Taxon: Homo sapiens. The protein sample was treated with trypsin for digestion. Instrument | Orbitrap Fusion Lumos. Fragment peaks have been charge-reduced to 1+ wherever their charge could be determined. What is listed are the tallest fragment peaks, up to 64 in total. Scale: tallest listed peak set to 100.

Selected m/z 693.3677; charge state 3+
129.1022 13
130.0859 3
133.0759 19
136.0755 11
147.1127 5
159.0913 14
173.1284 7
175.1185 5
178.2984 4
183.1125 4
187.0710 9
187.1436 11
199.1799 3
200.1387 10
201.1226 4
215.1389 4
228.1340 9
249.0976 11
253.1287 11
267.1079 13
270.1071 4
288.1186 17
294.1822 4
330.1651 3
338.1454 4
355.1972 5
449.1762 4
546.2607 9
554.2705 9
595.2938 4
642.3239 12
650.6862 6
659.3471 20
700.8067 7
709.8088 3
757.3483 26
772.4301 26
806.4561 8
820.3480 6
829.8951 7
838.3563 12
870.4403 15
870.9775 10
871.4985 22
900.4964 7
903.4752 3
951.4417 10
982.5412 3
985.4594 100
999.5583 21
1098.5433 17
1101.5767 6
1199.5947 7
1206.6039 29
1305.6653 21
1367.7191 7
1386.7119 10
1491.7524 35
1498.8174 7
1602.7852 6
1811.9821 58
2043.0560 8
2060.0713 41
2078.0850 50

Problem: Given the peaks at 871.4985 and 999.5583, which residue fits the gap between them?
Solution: Observed 128.0598, residue mass 128.0586, matched to glutamine (Q).

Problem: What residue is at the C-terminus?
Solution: R, that is, arginine.

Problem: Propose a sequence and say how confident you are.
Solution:
#1 EHAELEELKQVLLQNER (confidence 0.99)

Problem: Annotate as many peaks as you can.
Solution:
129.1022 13 ?
130.0859 3 ?
133.0759 19 ?
136.0755 11 ?
147.1127 5 ?
159.0913 14 ?
173.1284 7 ?
175.1185 5 y1
178.2984 4 ?
183.1125 4 ?
187.0710 9 ?
187.1436 11 ?
199.1799 3 ?
200.1387 10 ?
201.1226 4 ?
215.1389 4 ?
228.1340 9 ?
249.0976 11 b2-H2O
253.1287 11 ?
267.1079 13 b2
270.1071 4 ?
288.1186 17 ?
294.1822 4 ?
330.1651 3 ?
338.1454 4 b3
355.1972 5 ?
449.1762 4 b4-H2O
546.2607 9 y4
554.2705 9 ?
595.2938 4 b10-H2O 2+
642.3239 12 y5-NH3
650.6862 6 ?
659.3471 20 y5
700.8067 7 ?
709.8088 3 ?
757.3483 26 ?
772.4301 26 y6
806.4561 8 y13 2+
820.3480 6 b7-H2O
829.8951 7 ?
838.3563 12 b7
870.4403 15 ?
870.9775 10 y14 2+
871.4985 22 y7
900.4964 7 ?
903.4752 3 ?
951.4417 10 b8
982.5412 3 ?
985.4594 100 ?
999.5583 21 y8
1098.5433 17 ?
1101.5767 6 ?
1199.5947 7 ?
1206.6039 29 ?
1305.6653 21 ?
1367.7191 7 ?
1386.7119 10 ?
1491.7524 35 ?
1498.8174 7 y12
1602.7852 6 ?
1811.9821 58 y15
2043.0560 8 ?
2060.0713 41 ?
2078.0850 50 prec